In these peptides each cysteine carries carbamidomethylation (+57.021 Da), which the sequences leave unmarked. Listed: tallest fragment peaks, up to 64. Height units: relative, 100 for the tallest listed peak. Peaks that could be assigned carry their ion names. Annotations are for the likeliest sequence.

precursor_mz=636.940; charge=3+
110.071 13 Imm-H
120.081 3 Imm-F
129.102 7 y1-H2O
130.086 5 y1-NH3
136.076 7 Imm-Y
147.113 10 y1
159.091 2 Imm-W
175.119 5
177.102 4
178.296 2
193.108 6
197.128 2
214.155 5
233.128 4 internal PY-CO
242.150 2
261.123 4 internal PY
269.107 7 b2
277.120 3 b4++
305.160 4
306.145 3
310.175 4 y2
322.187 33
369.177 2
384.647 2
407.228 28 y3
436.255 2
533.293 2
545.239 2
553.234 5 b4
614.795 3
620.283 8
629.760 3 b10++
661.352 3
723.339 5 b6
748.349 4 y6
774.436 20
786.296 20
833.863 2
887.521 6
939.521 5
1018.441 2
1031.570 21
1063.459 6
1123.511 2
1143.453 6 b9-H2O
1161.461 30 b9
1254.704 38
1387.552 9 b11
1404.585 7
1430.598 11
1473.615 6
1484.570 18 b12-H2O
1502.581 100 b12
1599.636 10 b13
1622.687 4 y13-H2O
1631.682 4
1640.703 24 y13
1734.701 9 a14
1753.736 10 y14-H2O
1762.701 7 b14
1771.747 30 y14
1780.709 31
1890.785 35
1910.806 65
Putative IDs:
* HMFHVAWVDPEDPYK with a calcium ion in place of two protons (+37.947 Da) (unlocalised): 90%
Neutral mass: 1907.798 Da

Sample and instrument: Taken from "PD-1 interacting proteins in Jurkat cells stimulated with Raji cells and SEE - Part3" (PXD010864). The sample was obtained from Homo sapiens. Sample details: strain: Jurkat T cells with Raji B cells; material: cell lysate; extract: Strep-Tactin affinity purification of PD-1 complexes. Digested with trypsin. Measured on Orbitrap Fusion Lumos. Peaks come from MaxQuant's processed lists, in which most multiply charged fragments are given as 1+.